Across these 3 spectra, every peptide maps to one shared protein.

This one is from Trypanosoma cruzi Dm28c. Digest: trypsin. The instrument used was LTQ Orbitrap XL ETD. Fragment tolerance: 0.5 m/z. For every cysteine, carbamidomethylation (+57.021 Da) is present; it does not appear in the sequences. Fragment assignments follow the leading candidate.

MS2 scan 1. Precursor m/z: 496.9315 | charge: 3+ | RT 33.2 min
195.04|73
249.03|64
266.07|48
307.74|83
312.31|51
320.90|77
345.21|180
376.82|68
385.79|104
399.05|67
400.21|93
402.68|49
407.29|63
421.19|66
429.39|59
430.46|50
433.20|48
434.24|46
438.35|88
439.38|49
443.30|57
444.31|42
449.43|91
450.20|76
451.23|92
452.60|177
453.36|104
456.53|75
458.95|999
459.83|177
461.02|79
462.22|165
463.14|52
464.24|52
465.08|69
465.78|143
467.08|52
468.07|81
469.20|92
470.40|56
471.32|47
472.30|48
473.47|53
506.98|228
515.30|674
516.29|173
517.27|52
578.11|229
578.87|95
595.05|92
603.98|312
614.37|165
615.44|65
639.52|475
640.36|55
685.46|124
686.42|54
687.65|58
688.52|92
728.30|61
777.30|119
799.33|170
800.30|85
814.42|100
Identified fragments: 345.21 [y3 +PTK], 515.30 [y5 +GL], 614.37 [y6 +V], 307.74 [y6 2+], 685.46 [y7 +A], 814.42 [y8 +E], 506.98 [y10 2+ +PT], 603.98 [y12 2+ +GH], 639.52 [y13 2+ +A], 402.68 [b8 2+], 438.35 [b9 2+ +A], 449.43 [y9-H2O 2+], 195.04 [b2-NH3], 266.07 [b3-NH3], 615.44 [y6 isotope], 686.42 [y7 isotope]
Interpretation: NPAGHPTEAVGLPTK [0.99]

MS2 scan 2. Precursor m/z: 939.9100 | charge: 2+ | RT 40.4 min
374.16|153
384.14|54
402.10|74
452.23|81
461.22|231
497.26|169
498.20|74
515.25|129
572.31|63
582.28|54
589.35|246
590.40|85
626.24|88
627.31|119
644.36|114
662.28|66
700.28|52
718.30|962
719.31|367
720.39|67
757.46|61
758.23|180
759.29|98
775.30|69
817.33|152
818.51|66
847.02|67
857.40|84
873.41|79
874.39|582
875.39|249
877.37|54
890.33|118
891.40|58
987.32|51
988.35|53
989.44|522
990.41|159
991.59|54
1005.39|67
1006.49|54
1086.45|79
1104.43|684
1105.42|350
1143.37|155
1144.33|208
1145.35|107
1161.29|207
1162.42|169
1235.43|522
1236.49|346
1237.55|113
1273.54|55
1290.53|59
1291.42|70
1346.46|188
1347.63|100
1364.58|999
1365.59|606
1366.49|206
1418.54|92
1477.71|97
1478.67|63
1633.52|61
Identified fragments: 374.16 [y4], 461.22 [y5 +S], 589.35 [y6 +Q], 718.30 [y7 +E], 817.33 [y8 +V], 874.39 [y9 +G], 989.44 [y10 +D], 1104.43 [y11 +D], 1235.43 [y12 +M], 1364.58 [y13 +E], 1477.71 [y14 +I], 847.02 [y16 2+ +NT], 402.10 [b4], 515.25 [b5 +I], 644.36 [b6 +E], 775.30 [b7 +M], 890.33 [b8 +D], 1005.39 [b9 +D], 1161.29 [b11 +GV], 1290.53 [b12 +E], 1418.54 [b13 +Q], 1633.52 [b16 +SGA], 572.31 [y6-NH3], 700.28 [y7-H2O], 857.40 [y9-NH3], 1086.45 [y11-H2O], 1346.46 [y13-H2O], 384.14 [b4-H2O], 497.26 [b5-H2O], 626.24 [b6-H2O], 627.31 [b6-NH3], 758.23 [b7-NH3], 873.41 [b8-NH3], 987.32 [b9-H2O], 988.35 [b9-NH3], 1143.37 [b11-H2O], 1144.33 [b11-NH3], 1273.54 [b12-NH3], 590.40 [y6 isotope], 719.31 [y7 isotope], 759.29 [b7-NH3 isotope], 818.51 [y8 isotope], 875.39 [y9 isotope], 891.40 [b8 isotope], 990.41 [y10 isotope], 1006.49 [b9 isotope], 1105.42 [y11 isotope], 1145.35 [b11-NH3 isotope], 1162.42 [b11 isotope], 1236.49 [y12 isotope], 1347.63 [y13-H2O isotope], 1365.59 [y13 isotope], 1478.67 [y14 isotope]
Interpretation: ADNTIEMDDGVEQSGAAR [0.99]

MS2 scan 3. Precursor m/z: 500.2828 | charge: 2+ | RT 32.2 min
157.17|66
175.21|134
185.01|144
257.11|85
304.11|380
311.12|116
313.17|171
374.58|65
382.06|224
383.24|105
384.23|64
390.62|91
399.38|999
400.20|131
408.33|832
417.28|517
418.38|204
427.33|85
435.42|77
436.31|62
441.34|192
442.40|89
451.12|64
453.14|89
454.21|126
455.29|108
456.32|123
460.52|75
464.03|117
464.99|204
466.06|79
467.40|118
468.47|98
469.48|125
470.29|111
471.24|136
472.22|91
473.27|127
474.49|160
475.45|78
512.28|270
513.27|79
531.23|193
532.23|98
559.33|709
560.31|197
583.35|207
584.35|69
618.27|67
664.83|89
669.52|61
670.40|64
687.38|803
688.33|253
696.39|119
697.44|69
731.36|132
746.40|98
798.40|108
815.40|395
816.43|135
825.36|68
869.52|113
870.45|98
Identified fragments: 175.21 [y1 +R], 304.11 [y2 +E], 417.28 [y3 +L], 559.33 [y5 +AA], 687.38 [y6 +Q], 815.40 [y7 +Q], 408.33 [y7 2+], 464.99 [y8 2+ +L], 185.01 [b2 +AL], 313.17 [b3 +Q], 441.34 [b4 +Q], 512.28 [b5 +A], 583.35 [b6 +A], 696.39 [b7 +L], 825.36 [b8 +E], 471.24 [y4-NH3], 669.52 [y6-H2O], 670.40 [y6-NH3], 798.40 [y7-NH3], 418.38 [y3 isotope], 513.27 [b5 isotope], 560.31 [y5 isotope], 584.35 [b6 isotope], 688.33 [y6 isotope], 697.44 [b7 isotope], 816.43 [y7 isotope]
Interpretation: ALQQAALER [0.99]

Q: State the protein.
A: Putative retrotransposon hot spot (RHS) protein (C4B63_403g6, A0A2V2UFS7).

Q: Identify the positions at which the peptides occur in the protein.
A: ADNTIEMDDGVEQSGAAR (380-397), ALQQAALER (757-765), NPAGHPTEAVGLPTK (766-780).

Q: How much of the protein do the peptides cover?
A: Sequence coverage is 4% (42 of 940 residues).